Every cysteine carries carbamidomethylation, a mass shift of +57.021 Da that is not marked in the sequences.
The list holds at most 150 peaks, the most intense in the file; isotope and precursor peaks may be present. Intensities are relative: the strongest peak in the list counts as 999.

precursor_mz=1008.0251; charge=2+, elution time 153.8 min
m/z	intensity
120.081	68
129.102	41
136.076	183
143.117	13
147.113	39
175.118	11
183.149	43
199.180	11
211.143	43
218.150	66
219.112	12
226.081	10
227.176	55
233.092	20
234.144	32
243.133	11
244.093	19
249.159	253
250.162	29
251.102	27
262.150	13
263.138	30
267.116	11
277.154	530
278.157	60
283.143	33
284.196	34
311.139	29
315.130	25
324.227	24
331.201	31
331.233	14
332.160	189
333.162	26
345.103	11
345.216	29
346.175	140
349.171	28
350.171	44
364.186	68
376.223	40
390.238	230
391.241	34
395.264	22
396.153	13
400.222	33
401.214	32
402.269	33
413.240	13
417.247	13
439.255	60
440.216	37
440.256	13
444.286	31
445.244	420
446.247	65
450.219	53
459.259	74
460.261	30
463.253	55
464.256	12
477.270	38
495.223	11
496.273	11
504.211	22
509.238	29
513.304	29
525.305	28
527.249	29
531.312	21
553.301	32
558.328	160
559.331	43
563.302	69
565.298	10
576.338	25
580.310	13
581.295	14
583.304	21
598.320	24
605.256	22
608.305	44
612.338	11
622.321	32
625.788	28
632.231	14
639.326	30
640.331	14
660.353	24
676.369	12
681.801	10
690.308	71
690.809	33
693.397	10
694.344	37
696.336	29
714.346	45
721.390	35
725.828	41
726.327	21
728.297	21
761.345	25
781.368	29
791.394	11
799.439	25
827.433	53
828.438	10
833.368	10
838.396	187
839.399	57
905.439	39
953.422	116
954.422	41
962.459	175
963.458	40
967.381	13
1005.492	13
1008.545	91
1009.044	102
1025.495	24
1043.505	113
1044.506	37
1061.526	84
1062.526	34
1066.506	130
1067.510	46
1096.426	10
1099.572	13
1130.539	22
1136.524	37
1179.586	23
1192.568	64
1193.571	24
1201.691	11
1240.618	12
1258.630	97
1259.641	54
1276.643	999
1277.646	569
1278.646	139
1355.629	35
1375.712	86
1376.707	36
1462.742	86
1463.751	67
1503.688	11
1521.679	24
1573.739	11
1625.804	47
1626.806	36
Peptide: YLLYSVPILDGSM(ox)LTDAK (confidence 99%)
PTMs: oxidation on M13
Formula: C92H147N19O29S
Calculated monoisotopic mass: 2014.0333 Da
Mass error: +1.2 ppm
Neutral mass: 2014.036 Da
Peak annotations: 129.10 = y1-18, 136.08 = immonium Y, 147.11 = y1, 183.15 = internal PI-28, 199.18 = internal LL-28, 211.14 = internal PI, 218.15 = y2, 227.18 = internal LL, 233.09 = internal YS-18, 249.16 = a2, 250.16 = a2 M+1, 251.10 = internal YS, 277.15 = b2, 278.16 = b2 M+1, 324.23 = internal PIL, 332.16 = internal YSV-18, 333.16 = internal YSV-18 M+1, 346.18 = internal LYS-18, 350.17 = internal YSV, 364.19 = internal LYS, 390.24 = b3, 391.24 = b3 M+1, 439.26 = internal PILD, 440.26 = internal PILD M+1, 463.25 = internal LYSV, 464.26 = internal LYSV M+1, 477.27 = internal LLYS, 496.27 = internal PILDG, 525.31 = a4, 553.30 = b4, 581.30 = y11-18^2, 583.30 = internal PILDGS, 622.32 = b5-18, 694.34 = y6, 721.39 = b6-18, 781.37 = y7, 838.40 = y8, 839.40 = y8 M+1, 953.42 = y9, 954.42 = y9 M+1, 1066.51 = y10, 1067.51 = y10 M+1, 1179.59 = y11, 1258.63 = y12-18, 1259.64 = y12-18 M+1, 1276.64 = y12, 1277.65 = y12 M+1, 1278.65 = y12 M+2, 1375.71 = y13, 1376.71 = y13 M+1, 1462.74 = y14, 1463.75 = y14 M+1, 1625.80 = y15, 1626.81 = y15 M+1

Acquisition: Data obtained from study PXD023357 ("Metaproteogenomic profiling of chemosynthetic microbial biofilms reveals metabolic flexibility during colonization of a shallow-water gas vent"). Digestion of the proteins employed trypsin.